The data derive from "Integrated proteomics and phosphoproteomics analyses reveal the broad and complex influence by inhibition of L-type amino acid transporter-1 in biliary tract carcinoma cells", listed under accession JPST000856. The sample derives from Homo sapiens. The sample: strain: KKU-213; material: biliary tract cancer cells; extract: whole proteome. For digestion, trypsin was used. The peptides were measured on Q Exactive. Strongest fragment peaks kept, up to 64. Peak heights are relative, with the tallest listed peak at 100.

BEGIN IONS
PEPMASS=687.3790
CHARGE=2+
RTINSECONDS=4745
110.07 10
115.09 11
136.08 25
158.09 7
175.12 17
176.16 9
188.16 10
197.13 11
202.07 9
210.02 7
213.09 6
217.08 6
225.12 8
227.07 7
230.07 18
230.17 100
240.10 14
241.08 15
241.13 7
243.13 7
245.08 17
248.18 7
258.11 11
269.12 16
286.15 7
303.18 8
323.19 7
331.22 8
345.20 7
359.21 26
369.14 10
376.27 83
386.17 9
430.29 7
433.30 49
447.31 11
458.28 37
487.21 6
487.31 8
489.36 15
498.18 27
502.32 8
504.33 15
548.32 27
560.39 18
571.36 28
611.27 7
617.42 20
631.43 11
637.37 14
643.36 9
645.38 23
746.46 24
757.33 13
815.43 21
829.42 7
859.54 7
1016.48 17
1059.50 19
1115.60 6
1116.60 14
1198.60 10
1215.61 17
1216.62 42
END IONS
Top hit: EQQEIELQK(tmt), probability 0.98
Modifications: a TMT 6/10/11-plex tag on K9; Share of listed intensity explained: 34%; Bond coverage: 7 of 8; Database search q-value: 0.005; Taxon: Homo sapiens; Order taken from the database: E1-Q2
Identified fragments: {"376.27": "y1", "504.33": "y2", "617.42": "y3", "746.46": "y4", "859.54": "y5", "258.11": "b2", "386.17": "b3", "757.33": "b6", "487.31": "y2-NH3", "240.10": "b2-H2O", "241.08": "b2-NH3", "369.14": "b3-NH3", "498.18": "b4-NH3", "611.27": "b5-NH3", "230.17": "intact tag"}